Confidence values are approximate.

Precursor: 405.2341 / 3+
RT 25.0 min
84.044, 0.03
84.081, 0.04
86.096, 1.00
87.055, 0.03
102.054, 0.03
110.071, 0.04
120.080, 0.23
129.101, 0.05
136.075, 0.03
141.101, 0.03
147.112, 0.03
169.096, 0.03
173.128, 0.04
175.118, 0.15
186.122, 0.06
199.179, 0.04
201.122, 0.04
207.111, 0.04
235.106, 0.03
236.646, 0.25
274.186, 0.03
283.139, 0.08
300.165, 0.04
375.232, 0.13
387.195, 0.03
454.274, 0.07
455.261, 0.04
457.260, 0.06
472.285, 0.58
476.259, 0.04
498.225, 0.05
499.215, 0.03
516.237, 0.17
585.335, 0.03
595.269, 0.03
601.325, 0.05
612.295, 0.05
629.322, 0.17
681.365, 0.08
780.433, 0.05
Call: [+57.0215]-NKSELLPTVR (fair, 65%); NK[+57.0215]SELLPTVR (speculative, 10%); other (speculative, 25%)
These differ only in where the modification sits.
Neutral mass: 1212.680 Da
Interpreted peaks for the first candidate: 84.044 (imm E-H2O), 84.081 (imm K-NH3), 86.096 (imm L/I), 87.055 (imm N), 102.054 (imm E), 173.128 (int TV-CO), 175.118 (y1), 201.122 (int TV), 236.646 (y4(2+)), 274.186 (y2), 283.139 (b2-NH3), 300.165 (b2), 375.232 (y3), 387.195 (b3), 454.274 (y4-H2O), 455.261 (y4-NH3), 472.285 (y4), 498.225 (b4-H2O), 499.215 (b4-NH3), 516.237 (b4), 601.325 (a5), 612.295 (b5-NH3), 629.322 (b5)

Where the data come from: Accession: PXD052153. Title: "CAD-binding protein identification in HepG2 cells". Organism: Homo sapiens. The sample: strain: HepG2; material: cell lysate; genotype: stable expression of FLAG-tagged CAD; treatment: pull-down with bait FLAG-CAD; extract: anti-FLAG M2 affinity purification, on-bead tryptic digest. Peptides were produced with trypsin as the protease. Note that the data were acquired on Q Exactive with HCD fragmentation.